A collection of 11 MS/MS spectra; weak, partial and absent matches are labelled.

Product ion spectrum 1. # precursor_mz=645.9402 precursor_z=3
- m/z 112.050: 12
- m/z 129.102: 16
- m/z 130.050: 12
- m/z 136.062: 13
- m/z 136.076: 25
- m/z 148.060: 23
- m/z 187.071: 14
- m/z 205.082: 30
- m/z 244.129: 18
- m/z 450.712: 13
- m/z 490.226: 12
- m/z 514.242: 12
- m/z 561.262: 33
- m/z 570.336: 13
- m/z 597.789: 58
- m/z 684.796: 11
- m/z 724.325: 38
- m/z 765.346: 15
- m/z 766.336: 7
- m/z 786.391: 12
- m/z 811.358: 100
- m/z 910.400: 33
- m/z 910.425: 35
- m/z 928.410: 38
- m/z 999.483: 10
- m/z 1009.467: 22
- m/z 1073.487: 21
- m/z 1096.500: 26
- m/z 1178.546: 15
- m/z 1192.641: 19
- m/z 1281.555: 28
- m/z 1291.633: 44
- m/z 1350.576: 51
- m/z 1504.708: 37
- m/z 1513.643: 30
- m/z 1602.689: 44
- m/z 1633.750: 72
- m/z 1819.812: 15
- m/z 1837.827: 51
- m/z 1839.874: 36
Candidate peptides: {"S[+79.9663]SRPHSMYVSYAEGER": "55%", "SS[+79.9663]RPHSMYVSYAEGER": "20%", "SSRPHS[+79.9663]MYVSYAEGER": "15%"}
Positional isomers that this scan does not fully resolve.
Annotation for the leading candidate:
- immonium Y, 136.08
- y4, 490.23
- b9-98(2+), 514.24
- y5, 561.26
- y6, 724.33
- b7-98, 765.35
- b7-98+i, 766.34
- y7, 811.36
- y8, 910.43
- b8-98, 928.41
- y9, 1073.49

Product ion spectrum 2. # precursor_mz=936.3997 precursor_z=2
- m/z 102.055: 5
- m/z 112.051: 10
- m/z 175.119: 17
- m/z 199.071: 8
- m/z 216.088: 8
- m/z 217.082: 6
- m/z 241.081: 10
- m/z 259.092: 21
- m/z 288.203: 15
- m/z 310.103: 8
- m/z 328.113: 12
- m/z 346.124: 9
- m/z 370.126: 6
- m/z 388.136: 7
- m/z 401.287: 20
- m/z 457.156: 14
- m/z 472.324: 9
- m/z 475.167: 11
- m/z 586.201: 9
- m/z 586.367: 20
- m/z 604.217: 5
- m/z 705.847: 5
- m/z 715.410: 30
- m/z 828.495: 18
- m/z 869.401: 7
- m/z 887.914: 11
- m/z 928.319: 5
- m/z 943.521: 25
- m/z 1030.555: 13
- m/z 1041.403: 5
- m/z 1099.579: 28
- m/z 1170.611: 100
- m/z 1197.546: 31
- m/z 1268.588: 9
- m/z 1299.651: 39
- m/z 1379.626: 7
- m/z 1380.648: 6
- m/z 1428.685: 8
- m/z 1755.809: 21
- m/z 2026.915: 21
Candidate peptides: {"ESEEEAS[+79.9663]SDLENALIR": "98%"}
Annotation:
- a1, 102.06
- y1, 175.12
- b2-18, 199.07
- b2, 217.08
- int EE-18, 241.08
- int EE, 259.09
- y2, 288.20
- b3-18, 328.11
- b3, 346.12
- int EEE-18, 370.13
- int EEE, 388.14
- y3, 401.29
- b4-18, 457.16
- y4, 472.32
- b4, 475.17
- b5-18, 586.20
- y5, 586.37
- y6, 715.41
- y7, 828.50
- y8, 943.52
- y9, 1030.56
- y10-98, 1099.58
- y11-98, 1170.61
- y10, 1197.55
- y11, 1268.59
- y12-98, 1299.65
- y12-18, 1379.63
- y12-18+i, 1380.65
- y13-98, 1428.69

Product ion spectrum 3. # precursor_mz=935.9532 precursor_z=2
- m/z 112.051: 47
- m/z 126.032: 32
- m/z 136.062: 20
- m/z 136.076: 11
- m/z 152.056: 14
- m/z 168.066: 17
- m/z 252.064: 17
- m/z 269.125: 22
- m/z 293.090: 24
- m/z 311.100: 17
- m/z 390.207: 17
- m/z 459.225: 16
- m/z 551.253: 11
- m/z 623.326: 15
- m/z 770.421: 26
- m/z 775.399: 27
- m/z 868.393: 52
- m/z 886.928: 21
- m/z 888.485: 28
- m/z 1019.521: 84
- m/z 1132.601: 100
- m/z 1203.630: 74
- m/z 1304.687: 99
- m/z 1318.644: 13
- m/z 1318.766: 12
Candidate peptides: {"LSS[+79.9663]AQTALMLQEETIR": "45%", "LS[+79.9663]SAQTALMLQEETIR": "45%"}
Positional isomers that this scan does not fully resolve.
Annotation for the leading candidate:
- y6, 775.40
- y7, 888.49
- y8, 1019.52
- y9, 1132.60
- y10, 1203.63
- y11, 1304.69

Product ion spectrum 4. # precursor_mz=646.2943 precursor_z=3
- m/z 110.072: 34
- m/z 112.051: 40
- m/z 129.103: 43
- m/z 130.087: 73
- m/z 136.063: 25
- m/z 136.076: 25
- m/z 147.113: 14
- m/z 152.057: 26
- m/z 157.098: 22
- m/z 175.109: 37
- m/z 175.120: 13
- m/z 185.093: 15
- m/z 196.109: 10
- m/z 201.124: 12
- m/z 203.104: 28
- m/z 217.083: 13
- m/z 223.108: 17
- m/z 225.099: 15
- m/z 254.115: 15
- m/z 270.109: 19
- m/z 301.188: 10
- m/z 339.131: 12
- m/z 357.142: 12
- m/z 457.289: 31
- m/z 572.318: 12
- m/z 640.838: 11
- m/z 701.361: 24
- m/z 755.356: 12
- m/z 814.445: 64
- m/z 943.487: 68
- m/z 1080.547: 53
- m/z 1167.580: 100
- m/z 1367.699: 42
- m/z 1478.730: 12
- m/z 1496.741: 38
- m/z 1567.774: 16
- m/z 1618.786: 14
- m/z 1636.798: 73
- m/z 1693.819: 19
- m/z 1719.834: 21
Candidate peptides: {"TTS[+79.9663]AESISHELEDRPGK": "75%", "TT[+79.9663]SAESISHELEDRPGK": "10%", "TTSAES[+79.9663]ISHELEDRPGK": "5%"}
Positional isomers that this scan does not fully resolve.
Annotation for the leading candidate:
- immonium H, 110.07
- y1-18, 129.10
- y1-17, 130.09
- y1, 147.11
- a2, 175.11
- b2-18, 185.09
- int SI, 201.12
- b2, 203.10
- int ES, 217.08
- int SH, 225.10
- y3, 301.19
- y4, 457.29
- y5, 572.32
- y11(2+), 640.84
- y6, 701.36
- y7, 814.45
- y8, 943.49
- y9, 1080.55
- y10, 1167.58
- y12, 1367.70
- y13-18, 1478.73
- y13, 1496.74
- y14, 1567.77
- y15-98, 1636.80

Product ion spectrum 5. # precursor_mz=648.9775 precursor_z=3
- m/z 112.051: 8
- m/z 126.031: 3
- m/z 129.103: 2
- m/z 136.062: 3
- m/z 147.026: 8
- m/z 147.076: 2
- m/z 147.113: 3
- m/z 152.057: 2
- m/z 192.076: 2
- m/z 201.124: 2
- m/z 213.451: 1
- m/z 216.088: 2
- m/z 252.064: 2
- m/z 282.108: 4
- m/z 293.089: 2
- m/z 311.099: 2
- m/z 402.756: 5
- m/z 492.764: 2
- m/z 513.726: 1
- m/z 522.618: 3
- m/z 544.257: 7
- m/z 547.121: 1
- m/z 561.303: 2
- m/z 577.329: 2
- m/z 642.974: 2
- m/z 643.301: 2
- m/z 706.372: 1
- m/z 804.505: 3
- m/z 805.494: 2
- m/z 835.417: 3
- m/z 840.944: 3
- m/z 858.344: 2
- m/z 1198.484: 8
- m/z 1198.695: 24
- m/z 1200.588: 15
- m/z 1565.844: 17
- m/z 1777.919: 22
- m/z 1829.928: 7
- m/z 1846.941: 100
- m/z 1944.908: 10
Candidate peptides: {"S[+79.9663]PDLNRPIHEETITSR": "90%"}
Annotation:
- b3-98, 282.11
- y13(3+), 522.62
- y5, 577.33
- precursor-18(3+), 642.97
- precursor-17(3+), 643.30
- y6, 706.37
- y7, 835.42
- y14(2+), 840.94
- y13, 1565.84
- y15, 1777.92
- precursor, 1944.91

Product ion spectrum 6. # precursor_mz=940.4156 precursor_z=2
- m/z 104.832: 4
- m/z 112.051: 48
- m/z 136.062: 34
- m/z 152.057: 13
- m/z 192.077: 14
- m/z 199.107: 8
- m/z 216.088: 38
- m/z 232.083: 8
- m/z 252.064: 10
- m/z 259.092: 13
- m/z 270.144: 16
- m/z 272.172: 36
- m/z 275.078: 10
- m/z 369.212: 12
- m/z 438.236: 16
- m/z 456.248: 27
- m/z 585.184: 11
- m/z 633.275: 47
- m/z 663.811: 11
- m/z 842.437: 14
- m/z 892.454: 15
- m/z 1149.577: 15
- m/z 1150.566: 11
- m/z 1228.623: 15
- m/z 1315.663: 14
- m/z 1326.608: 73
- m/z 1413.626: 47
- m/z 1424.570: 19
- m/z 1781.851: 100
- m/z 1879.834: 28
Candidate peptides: {"APTVSPVEEVS[+79.9663]APPS[+79.9663]PR": "90%"}
Annotation:
- int PT, 199.11
- int EE, 259.09
- b3, 270.14
- y2, 272.17
- b4, 369.21
- b5-18, 438.24
- b5, 456.25
- y5, 633.28
- y12-98(2+), 663.81
- b12-98, 1149.58
- b12-98+i, 1150.57
- precursor, 1879.83

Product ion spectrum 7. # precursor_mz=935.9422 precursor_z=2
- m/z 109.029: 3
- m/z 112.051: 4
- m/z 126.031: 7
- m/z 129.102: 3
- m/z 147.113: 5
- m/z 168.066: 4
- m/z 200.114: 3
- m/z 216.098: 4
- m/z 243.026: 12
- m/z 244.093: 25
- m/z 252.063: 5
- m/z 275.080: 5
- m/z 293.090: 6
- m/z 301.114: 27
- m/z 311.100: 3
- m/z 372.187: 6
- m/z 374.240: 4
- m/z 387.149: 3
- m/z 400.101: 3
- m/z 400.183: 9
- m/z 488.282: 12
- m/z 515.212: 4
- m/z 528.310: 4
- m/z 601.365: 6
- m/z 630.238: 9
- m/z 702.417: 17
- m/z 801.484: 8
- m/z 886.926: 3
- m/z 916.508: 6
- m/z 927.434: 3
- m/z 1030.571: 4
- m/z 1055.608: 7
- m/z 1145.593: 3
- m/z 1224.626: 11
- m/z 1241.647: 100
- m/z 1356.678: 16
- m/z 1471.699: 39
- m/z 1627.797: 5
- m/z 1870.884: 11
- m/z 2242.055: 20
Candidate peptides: {"NEGVDDPNNDVTLNNIK": "99%"}
Annotation:
- y1-18, 129.10
- y1, 147.11
- a2, 216.10
- b2, 244.09
- b3, 301.11
- a4, 372.19
- y3, 374.24
- int GVDD, 387.15
- b4, 400.18
- y4, 488.28
- b5, 515.21
- y5, 601.37
- b6, 630.24
- y6, 702.42
- y7, 801.48
- y8, 916.51
- precursor-17(2+), 927.43
- y11-17, 1224.63
- y11, 1241.65
- y12, 1356.68
- y13, 1471.70
- y15, 1627.80
- precursor, 1870.88

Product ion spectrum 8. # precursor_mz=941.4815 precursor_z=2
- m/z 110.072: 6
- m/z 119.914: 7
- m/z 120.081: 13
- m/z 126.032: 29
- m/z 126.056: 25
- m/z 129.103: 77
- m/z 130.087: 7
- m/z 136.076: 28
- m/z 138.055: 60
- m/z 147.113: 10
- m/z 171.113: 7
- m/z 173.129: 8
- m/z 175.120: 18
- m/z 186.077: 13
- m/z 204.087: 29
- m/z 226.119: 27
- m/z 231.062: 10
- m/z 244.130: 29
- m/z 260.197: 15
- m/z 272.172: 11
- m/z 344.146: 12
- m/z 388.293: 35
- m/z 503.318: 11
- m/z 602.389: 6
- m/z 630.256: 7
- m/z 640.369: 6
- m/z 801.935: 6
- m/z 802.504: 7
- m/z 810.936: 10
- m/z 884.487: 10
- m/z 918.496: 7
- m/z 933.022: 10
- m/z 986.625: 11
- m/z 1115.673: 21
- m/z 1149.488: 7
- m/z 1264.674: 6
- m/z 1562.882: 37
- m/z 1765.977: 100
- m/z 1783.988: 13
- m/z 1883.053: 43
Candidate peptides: {"[+42.0106]-SGSS[+79.9663]PTKEALSIVDKLK": "50%", "[+42.0106]-S[+79.9663]GSSPTKEALSIVDKLK": "25%", "[+42.0106]-SGSSPT[+79.9663]KEALSIVDKLK": "15%", "[+42.0106]-SGS[+79.9663]SPTKEALSIVDKLK": "5%"}
Positional isomers that this scan does not fully resolve.
Annotation for the leading candidate:
- y1-18, 129.10
- y1-17, 130.09
- y1, 147.11
- y2, 260.20
- y3, 388.29
- y4, 503.32
- y5, 602.39
- y7, 802.50
- y9, 986.63
- y10, 1115.67
- b11-18, 1149.49

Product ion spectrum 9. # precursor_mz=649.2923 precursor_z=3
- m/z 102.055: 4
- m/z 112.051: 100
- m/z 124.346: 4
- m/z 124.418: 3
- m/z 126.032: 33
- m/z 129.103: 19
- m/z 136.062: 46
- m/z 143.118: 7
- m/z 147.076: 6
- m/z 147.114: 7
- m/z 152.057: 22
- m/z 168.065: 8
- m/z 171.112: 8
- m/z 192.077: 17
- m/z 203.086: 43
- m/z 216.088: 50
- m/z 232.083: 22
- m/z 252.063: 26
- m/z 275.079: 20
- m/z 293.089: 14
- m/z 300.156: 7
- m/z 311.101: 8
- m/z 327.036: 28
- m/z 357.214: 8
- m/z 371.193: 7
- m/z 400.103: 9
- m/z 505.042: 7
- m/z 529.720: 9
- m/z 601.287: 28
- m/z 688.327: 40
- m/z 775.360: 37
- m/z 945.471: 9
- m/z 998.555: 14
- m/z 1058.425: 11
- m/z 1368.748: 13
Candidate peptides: {"TQHS[+79.9663]PIQEGISPSQDNK": "80%", "T[+79.9663]QHSPIQEGISPSQDNK": "10%"}
Positional isomers that this scan does not fully resolve.
Annotation for the leading candidate:
- immonium E, 102.06
- y1-18, 129.10
- y1, 147.11
- b9(2+), 529.72
- y6, 688.33
- y7, 775.36
- y9, 945.47
- b9, 1058.43

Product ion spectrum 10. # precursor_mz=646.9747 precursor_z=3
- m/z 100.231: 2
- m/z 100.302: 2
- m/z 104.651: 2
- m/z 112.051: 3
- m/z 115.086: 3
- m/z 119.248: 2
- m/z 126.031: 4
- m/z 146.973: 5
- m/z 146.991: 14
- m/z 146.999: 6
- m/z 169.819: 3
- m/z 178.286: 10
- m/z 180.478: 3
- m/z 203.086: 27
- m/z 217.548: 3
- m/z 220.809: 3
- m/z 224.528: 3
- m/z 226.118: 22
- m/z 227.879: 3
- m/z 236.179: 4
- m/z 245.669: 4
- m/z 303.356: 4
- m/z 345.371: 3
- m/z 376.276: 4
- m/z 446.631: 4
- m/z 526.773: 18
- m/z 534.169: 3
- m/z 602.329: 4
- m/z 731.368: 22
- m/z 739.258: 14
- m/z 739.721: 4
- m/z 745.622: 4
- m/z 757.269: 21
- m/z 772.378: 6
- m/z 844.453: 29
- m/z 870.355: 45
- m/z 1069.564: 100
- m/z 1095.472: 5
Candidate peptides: {"RNS[+79.9663]TSMIPQIEQEGLR": "45%", "RNST[+79.9663]SMIPQIEQEGLR": "20%", "RNSTS[+79.9663]MIPQIEQEGLR": "20%"}
Positional isomers that this scan does not fully resolve.
Annotation for the leading candidate:
- int PQ, 226.12
- y9-17(2+), 526.77
- y5, 602.33
- y6, 731.37
- b6-18, 739.26
- b6, 757.27
- b7-98, 772.38
- y7, 844.45
- b7, 870.36
- y9, 1069.56
- b9, 1095.47

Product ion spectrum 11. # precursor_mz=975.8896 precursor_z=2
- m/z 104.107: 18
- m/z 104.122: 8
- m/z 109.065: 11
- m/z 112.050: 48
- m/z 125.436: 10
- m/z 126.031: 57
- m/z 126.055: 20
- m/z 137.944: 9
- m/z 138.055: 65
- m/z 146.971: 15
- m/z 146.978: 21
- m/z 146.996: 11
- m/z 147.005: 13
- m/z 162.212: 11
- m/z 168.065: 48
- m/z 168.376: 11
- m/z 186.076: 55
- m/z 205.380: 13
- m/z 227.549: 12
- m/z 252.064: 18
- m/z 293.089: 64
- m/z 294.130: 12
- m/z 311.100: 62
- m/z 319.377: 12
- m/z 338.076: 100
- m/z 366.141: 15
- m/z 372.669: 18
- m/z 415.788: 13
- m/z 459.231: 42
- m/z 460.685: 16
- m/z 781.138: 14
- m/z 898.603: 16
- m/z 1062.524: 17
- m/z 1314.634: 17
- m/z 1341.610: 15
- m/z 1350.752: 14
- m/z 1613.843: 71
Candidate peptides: unidentified

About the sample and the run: Sample species: Exaiptasia diaphana. The peptides result from digestion with trypsin. Fragments with a clear isotope pattern were recalculated as singly charged ions.